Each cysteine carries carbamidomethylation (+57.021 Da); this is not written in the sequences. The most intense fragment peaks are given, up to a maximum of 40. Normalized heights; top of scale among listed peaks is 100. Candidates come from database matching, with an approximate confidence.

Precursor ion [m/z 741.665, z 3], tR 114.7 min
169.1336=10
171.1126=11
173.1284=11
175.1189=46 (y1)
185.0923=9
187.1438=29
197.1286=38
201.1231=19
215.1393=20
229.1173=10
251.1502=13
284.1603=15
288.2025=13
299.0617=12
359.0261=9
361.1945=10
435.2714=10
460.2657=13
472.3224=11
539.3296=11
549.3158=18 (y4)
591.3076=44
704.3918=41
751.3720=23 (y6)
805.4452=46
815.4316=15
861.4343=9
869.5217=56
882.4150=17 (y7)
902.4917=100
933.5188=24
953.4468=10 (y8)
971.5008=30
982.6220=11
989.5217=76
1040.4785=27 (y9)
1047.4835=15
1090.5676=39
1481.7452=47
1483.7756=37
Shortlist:
1. YKPDTNDYSVSAMSDFVQR (0.90)
Mods: none | Elemental formula: C96H143N25O34S | Calculated mass: 2221.9950 Da | Share of listed intensity explained: 14% | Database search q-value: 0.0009 | Neutral mass: 2221.973 Da | Order not fixed by the main ion series: Y1-V10, S14-D15, F16-Q18

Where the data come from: Sample origin: Schistosoma mansoni. Recorded for this sample: material: male posterior third (back end); time: adult, 45 days after mouse infection; sex: male. The protease used was trypsin.